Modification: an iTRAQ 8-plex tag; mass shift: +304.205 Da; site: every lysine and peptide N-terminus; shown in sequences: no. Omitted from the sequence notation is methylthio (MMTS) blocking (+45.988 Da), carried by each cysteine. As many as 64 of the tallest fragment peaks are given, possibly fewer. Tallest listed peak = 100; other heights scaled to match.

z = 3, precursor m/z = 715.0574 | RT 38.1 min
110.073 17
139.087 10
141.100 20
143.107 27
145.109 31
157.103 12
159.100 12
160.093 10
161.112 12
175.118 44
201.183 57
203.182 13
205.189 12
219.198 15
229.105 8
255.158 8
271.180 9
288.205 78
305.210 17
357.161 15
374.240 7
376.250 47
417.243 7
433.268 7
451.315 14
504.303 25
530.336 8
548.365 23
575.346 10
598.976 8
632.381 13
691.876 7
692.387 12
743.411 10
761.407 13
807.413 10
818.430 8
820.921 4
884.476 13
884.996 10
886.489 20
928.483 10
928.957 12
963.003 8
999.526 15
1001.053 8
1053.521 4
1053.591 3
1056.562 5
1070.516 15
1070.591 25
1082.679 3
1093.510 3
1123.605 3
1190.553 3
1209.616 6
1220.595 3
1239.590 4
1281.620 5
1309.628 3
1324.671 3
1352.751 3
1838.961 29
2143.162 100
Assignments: 175.118 -> y1; 271.180 -> y2-NH3; 288.205 -> y2; 305.210 -> tag ion; 357.161 -> int PMQ; 376.250 -> b1; 417.243 -> y3; 504.303 -> b2; 530.336 -> y4; 575.346 -> b3; 691.876 -> y12^2+; 743.411 -> b5-H2O; 761.407 -> b5; 807.413 -> b13^2+; 818.430 -> b6; 884.476 -> y16^2+; 886.489 -> y7; 928.483 -> b15^2+; 1053.521 -> y9-NH3; 1056.562 -> b8-NH3; 1838.961 -> b15-NH3; 2143.162 -> parent
Suggested sequence: AQAGEGVRPSPMQLELR (confident)
Elemental formula: C84[13C]7H155N28[15N]O28S
Precursor mass error: -0.9 ppm
Matched intensity: 50%
Protein: Pyridoxal kinase (PDXK, O00764)
Residues: 276-292
Species: Homo sapiens
Order taken from the database: G4-E5, V7-S10, P11-Q13

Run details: This one is from Homo sapiens. The study examines how the proteome of the human lung adenocarcinoma cell line Calu-3 changes on SARS-CoV-2 infection. Infection was done with and without calpeptin, a cysteine protease inhibitor that acts on the viral protease Mpro and on host cathepsin L and calpain. Each sample was fractionated, apparently by cation exchange, and the fractions were analysed by LC-MS/MS. The sample: strain: Calu-3; material: cells. Digestion enzyme: trypsin. Which instrument? TripleTOF 5600.